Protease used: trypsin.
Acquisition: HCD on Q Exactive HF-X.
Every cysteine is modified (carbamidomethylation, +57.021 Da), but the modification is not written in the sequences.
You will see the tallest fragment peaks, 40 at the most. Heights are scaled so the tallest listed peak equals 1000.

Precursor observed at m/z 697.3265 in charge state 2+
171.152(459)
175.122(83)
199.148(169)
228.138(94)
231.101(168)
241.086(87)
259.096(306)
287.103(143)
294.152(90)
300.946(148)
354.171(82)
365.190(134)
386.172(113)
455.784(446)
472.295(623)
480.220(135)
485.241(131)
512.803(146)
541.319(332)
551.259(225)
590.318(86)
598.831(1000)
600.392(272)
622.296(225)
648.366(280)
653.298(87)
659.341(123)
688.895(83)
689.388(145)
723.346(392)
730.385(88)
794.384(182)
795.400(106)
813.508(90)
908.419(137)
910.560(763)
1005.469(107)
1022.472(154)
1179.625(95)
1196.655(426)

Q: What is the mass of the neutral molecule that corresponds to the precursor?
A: From (m/z − 1.00728) × 2 we get 1392.638 Da.

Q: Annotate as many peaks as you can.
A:
294.15  y2 +M[Oxidation]K
365.19  y3 +A
480.22  y4 +D
551.26  y5 +A
622.30  y6 +A
723.35  y7 +T
794.38  y8 +A
1022.47  y10 +NN
259.10  b2 +EE
730.39  y8-CH4SO
241.09  b2-H2O
354.17  b3-H2O
653.30  b6-H2O
231.10  a2

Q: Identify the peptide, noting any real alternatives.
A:
1. EELNNATAADAM[Oxidation]K	confident

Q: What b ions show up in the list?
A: b2.

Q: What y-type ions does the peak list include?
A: y2, y3, y4, y5, y6, y7, y8 and y10.

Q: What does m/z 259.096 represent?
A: At m/z 259.096: b2, corresponding to the first 2 residues (EE), charge 1+.

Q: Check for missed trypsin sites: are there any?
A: Count: 0.